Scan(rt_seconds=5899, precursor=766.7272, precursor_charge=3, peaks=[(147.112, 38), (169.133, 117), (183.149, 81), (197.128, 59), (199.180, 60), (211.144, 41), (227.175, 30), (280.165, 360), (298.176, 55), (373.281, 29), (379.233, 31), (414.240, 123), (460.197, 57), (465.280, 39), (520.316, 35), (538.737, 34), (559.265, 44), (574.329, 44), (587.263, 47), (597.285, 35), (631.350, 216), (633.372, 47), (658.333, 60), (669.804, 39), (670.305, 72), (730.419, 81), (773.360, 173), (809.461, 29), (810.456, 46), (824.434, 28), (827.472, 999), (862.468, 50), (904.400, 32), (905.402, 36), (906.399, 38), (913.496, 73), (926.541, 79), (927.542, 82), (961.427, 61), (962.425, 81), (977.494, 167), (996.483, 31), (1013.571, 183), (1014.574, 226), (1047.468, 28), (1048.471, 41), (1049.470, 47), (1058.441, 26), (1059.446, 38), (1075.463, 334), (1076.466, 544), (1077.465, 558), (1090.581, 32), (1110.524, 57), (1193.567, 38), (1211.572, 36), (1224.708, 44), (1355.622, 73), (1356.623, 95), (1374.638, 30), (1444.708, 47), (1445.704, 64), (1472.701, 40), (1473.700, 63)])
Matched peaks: {"y6": 574.329, "y7": 631.350, "y8": 730.419, "y9": 827.472, "y9^2+": 414.240, "y10": 926.541, "y11": 1013.571, "b4": 460.197, "b5": 559.265, "b6": 658.333, "b7": 773.360, "b8": 904.400, "b9": 961.427, "b10": 1075.463, "y9-H2O": 809.461, "b10-NH3": 1058.441, "a10": 1047.468, "internal VP-CO": 169.133, "internal PL-CO": 183.149, "internal VP": 197.128, "internal PL": 211.144, "internal PLS-H2O": 280.165, "internal PLS": 298.176, "b8 iso1": 905.402, "b8 iso2": 906.399, "y10 iso1": 927.542, "y11 iso1": 1014.574}
Best candidate: RGMDVVDMGNPLSVPVGGATLGR (confident)
Modifications: none; Chemical formula: C96H164N30O31S2; Matched intensity: 56%; Cleavages seen: 13 of 22; Species: Arabidopsis thaliana; Order taken from the database: R1-D4, P11-L12, G18-R23

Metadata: The sample material stems from Arabidopsis thaliana. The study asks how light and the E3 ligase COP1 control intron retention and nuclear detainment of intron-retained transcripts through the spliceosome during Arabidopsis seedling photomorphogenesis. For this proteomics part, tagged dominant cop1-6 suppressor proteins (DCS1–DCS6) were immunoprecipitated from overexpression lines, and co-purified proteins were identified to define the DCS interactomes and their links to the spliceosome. Sample conditions: genotype: DCS2 overexpression (YFP tag); treatment: immunoprecipitation bait DCS2 (YFP tag). The protein sample was treated with trypsin for digestion. Spectra were acquired by HCD fragmentation; the instrument was Orbitrap Fusion.